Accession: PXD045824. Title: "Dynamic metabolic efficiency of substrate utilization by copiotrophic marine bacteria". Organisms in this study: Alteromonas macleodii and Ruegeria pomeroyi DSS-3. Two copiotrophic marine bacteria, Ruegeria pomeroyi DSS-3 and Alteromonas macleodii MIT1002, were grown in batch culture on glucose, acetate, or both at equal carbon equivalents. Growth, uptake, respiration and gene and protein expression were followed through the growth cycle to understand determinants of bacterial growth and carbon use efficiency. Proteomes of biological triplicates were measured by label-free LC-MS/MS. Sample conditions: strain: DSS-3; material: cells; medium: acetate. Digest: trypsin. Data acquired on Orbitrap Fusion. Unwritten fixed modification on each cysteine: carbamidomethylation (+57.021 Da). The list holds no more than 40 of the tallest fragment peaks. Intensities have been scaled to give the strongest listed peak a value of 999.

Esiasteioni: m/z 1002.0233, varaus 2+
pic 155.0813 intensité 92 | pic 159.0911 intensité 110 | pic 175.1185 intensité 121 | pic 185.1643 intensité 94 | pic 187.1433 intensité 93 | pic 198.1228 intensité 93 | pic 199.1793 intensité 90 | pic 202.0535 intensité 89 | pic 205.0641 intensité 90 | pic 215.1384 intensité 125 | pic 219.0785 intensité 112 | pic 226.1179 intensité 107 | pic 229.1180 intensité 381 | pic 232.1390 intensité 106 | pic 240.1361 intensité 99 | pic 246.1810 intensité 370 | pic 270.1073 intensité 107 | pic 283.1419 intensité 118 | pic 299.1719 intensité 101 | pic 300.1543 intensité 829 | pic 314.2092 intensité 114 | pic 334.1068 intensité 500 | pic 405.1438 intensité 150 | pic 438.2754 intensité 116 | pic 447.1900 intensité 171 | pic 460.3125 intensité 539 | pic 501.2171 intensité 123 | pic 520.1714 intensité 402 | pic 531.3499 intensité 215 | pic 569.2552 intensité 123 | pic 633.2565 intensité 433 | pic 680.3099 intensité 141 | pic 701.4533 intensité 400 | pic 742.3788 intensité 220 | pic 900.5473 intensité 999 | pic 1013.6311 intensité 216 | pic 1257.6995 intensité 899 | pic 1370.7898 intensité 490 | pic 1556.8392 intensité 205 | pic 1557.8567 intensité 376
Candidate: IDAM[Oxidation]GEIDEIAQGLATIVK
P(correct): 0.99
Other possibilities: -
PTMs: oxidation on M4
Taxon: Ruegeria pomeroyi
Observed mass: 2002.032 Da
Order not shown by the fragments: I1-D2, G5-E6, D8-E9, A11-Q12, G13-L14, T16-I17, V18-K19
Explained peaks: 187.1433 internal-TI-CO, 205.0641 internal-M[Oxidation]G, 215.1384 internal-TI, 219.0785 internal-AM[Oxidation], 229.1180 b2, 246.1810 y2, 299.1719 internal-QGL, 300.1543 b3, 314.2092 internal-TIV, 334.1068 internal-DAM[Oxidation], 405.1438 internal-AM[Oxidation]GE, 447.1900 b4, 460.3125 y4, 531.3499 y5, 569.2552 b6-CH4SO, 633.2565 b6, 701.4533 y7, 900.5473 y9, 1013.6311 y10, 1257.6995 y12, 1370.7898 y13, 1556.8392 y15